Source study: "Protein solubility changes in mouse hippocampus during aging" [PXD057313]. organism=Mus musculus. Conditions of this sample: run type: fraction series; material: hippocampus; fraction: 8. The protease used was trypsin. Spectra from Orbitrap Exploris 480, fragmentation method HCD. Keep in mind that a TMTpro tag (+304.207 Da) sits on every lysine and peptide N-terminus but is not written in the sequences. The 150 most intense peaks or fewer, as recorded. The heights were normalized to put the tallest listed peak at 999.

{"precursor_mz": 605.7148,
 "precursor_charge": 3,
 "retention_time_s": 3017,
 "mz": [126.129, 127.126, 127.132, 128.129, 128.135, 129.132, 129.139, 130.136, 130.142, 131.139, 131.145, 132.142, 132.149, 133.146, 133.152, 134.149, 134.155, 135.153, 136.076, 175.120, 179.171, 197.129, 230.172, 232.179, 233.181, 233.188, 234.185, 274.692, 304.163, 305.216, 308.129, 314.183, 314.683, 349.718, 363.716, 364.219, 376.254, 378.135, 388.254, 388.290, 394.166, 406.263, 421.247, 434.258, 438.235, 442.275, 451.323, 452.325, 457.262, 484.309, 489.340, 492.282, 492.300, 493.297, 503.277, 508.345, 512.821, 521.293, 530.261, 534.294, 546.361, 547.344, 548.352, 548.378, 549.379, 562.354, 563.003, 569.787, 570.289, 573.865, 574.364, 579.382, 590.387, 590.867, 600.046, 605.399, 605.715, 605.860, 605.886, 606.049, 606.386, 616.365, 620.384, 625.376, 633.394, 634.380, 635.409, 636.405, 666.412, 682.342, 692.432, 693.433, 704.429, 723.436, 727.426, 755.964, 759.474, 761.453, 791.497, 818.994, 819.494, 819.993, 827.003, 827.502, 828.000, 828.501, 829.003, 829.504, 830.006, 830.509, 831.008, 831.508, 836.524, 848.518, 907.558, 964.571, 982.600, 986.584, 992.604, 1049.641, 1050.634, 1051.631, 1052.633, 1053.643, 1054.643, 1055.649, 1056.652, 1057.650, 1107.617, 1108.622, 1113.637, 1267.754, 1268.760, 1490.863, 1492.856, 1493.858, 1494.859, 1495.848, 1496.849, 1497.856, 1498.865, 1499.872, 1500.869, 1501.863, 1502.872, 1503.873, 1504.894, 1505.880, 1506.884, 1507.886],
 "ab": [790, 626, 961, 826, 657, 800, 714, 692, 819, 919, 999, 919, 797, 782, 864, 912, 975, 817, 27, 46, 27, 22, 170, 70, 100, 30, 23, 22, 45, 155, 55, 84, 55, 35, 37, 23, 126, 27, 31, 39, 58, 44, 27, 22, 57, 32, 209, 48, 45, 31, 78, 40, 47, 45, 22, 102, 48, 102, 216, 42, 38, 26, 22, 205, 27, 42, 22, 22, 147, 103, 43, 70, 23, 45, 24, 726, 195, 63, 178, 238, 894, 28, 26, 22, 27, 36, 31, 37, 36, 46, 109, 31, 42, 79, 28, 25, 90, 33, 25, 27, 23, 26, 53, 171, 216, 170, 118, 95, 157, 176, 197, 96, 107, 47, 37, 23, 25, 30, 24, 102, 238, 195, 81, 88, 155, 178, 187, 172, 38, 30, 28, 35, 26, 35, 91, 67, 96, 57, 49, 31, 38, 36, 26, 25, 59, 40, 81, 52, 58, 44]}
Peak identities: y1+ = 451.323 | y2+ = 548.378 | y2++ = 274.692 | y3+ = 635.409 | y4+ = 692.432 | y5+ = 791.497 | y6+ = 848.518 | b1+ = 406.263 | b3++ = 484.309 | b4++ = 512.821 | b5++ = 562.354 | b6++ = 590.867 | b7+ = 1267.754 | b7++ = 634.380 | y6-H2O+ = 830.509 | b7-H2O++ = 625.376 | precursor+++ = 605.715 | whole tag = 305.216 | reporter ion = 126.129 | reporter ion = 127.126 | reporter ion = 127.132 | reporter ion = 128.129 | reporter ion = 128.135 | reporter ion = 129.132 | reporter ion = 129.139 | reporter ion = 130.136 | reporter ion = 130.142 | reporter ion = 131.139 | reporter ion = 131.145 | reporter ion = 132.142 | reporter ion = 132.149 | reporter ion = 133.146 | reporter ion = 133.152 | reporter ion = 134.149 | reporter ion = 134.155 | reporter ion = 135.153 | y1+ M+1 = 452.325 | y2+ M+1 = 549.379 | precursor+++ M+1 = 606.049 | y4+ M+1 = 693.433 | y6-H2O+ M+1 = 831.508 | b7+ M+1 = 1268.760
Shortlist: {"TKEGVGSPK": "99%"}
Modified residues: only the fixed ones
Monoisotopic mass: 1814.1083 Da
Error: +7.8 ppm
Share of listed intensity explained: 66%
Backbone bonds with an ion: 7 of 8
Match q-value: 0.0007
Measured neutral mass: 1814.123 Da
Apparently also in the isolation window: ALGSAGK (2+), giving b2+ = 489.340 | y2+ = 508.345 | b3+ = 546.361 | y3+ = 579.382 | b4+ = 633.394 | y4+ = 666.412 | b5+ = 704.429 | y5+ = 723.436 | b6+ = 761.453 | y6+ = 836.524